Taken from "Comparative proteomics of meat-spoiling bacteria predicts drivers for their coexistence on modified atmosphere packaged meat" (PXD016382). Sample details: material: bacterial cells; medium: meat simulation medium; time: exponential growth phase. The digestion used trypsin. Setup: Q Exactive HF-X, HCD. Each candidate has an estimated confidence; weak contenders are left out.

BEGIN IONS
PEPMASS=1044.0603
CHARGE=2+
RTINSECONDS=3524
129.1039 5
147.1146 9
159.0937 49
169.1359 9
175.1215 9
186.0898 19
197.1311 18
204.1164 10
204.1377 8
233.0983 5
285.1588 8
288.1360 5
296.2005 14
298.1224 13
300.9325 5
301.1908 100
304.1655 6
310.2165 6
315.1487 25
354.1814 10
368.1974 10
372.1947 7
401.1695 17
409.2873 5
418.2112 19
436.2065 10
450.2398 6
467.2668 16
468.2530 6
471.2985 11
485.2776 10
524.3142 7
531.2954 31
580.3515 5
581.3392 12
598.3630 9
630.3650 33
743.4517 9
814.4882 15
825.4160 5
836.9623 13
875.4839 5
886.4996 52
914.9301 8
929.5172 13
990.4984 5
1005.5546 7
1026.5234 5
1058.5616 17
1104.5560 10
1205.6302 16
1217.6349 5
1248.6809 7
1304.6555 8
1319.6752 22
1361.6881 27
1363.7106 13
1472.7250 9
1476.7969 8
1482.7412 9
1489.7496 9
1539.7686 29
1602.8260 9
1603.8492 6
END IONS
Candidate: ANVSLLQGSLNDFEQGLPGK 0.99
Modifications: none
Intensity explained: 36%
Backbone bonds with an ion: 14 of 19
From protein: Bifunctional folylpolyglutamate synthase/dihydrofolate synthase (C122C_0962, A0A9Q3SZ02)
Protein's organism: Leuconostoc gasicomitatum
Order taken from the database: A1-N2, D12-Q15, G16-L17
Fragment assignments: 301.1908 = y3; 1361.6881 = y13; 186.0898 = b2; 467.2668 = b5-H2O; 581.3392 = b6-NH3; 471.2985 = y5; 485.2776 = b5; 1104.5560 = y10; 354.1814 = b4-H2O; 598.3630 = b6; 1489.7496 = y14; 1472.7250 = y14-NH3; 1602.8260 = y15; 147.1146 = y1; 285.1588 = b3; 1304.6555 = y12; 204.1377 = y2; 372.1947 = b4; 468.2530 = b5-NH3; 580.3515 = b6-H2O; 129.1039 = y1-H2O; 1217.6349 = y11; 990.4984 = y9